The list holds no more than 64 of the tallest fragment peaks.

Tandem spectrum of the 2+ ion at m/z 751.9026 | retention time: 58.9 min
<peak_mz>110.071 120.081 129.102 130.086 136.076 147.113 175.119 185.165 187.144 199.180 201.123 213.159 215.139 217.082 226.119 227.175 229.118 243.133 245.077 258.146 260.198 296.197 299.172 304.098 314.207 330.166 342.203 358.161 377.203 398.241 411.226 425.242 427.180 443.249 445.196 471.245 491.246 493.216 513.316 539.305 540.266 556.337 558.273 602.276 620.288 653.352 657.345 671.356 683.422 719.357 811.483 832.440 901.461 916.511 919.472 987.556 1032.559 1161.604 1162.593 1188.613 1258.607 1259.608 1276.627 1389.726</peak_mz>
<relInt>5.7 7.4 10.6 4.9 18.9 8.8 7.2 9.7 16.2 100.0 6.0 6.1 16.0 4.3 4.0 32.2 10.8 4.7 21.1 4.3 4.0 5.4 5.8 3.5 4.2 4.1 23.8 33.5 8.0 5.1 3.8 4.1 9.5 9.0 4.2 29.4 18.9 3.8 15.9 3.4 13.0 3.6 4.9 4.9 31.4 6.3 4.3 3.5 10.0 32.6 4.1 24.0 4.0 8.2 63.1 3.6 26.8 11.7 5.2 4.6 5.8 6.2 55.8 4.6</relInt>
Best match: IIDELSLVENTEK, firm, 99%
Mods: none
Mass error: +2.1 ppm
Explained intensity: 77%
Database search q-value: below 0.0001
Observed mass: 1501.791 Da
Residues the ladder does not order: T11-E12
Fragment ions: y1-H2O 129.102 | y1-NH3 130.086 | y1 147.113 | int LV-CO 185.165 | a2 199.180 | int LS 201.123 | int LV 213.159 | int EL-CO 215.139 | int DE-CO 217.082 | b2 227.175 | int ID 229.118 | int EL 243.133 | int DE 245.077 | y2-H2O 258.146 | a3 314.207 | int ELS 330.166 | b3 342.203 | int IDE 358.161 | y3 377.203 | a4 443.249 | int DELS 445.196 | b4 471.245 | y4 491.246 | y5-H2O 602.276 | y5 620.288 | b6-H2O 653.352 | b6 671.356 | y6 719.357 | y7 832.440 | y8-H2O 901.461 | y8 919.472 | y9 1032.559 | y10 1161.604 | y11-H2O 1258.607 | y11-NH3 1259.608 | y11 1276.627

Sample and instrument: Species: Maribacter sp. MAR_2009_72. Experimental condition: strain: MAR_2009_72 (DSM 29384); material: cells; medium: HaHa_100V with 0.3 g/L casamino acids; treatment: galactose; dose: 2 g/L; time: harvest at OD600 0.25. Peptides were generated by digestion with trypsin. Recorded with HCD fragmentation (instrument: Q Exactive HF).